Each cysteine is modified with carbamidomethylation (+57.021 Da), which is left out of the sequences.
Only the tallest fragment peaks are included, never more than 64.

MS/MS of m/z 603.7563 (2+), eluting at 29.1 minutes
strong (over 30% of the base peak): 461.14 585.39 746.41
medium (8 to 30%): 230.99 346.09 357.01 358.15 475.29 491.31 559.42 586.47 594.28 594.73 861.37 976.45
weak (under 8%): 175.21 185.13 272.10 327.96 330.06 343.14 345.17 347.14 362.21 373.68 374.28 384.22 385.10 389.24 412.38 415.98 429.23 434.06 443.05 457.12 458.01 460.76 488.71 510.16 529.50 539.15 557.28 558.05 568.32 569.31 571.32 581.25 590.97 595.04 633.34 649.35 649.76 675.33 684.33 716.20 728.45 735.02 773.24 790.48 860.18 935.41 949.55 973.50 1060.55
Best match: DDDDPGTGSLSK
Chance of being right: 99%
PTMs: none | Precursor mass error: -5.6 ppm | Intensity explained: 55% | Bond coverage: 8 of 11 | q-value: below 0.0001 | Protein's organism: Prymnesium parvum | Observed mass: 1205.498 Da | Order not fixed by the main ion series: G6-T7, S9-L10
Ion assignments: 230.99: b2; 346.09: b3; 373.68: y8++; 443.05: b4-H2O; 461.14: b4; 488.71: y10++; 491.31: y5; 594.73: parent-H2O++; 649.35: y7; 716.20: b7; 728.45: y8-H2O; 746.41: y8; 773.24: b8; 861.37: y9; 973.50: b10; 976.45: y10; 1060.55: b11

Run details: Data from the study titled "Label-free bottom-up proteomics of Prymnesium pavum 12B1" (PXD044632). Organism: Prymnesium parvum. Lyophilized cells lysed in urea/SDS buffer, sonicated, reduced (DTT), alkylated (IAA), trypsin digested; nanoLC C18 (150 mm) 183-min gradient, Orbitrap Fusion positive mode, data-dependent HCD with ion-trap MS2. Sample details: strain: 12B1; material: lyophilized cell pellet; extract: tryptic peptides (urea/SDS lysate). The peptides result from digestion with trypsin. Run on Orbitrap Fusion, fragmented with CID. Low-resolution MS/MS; allow 0.5 m/z on fragment masses.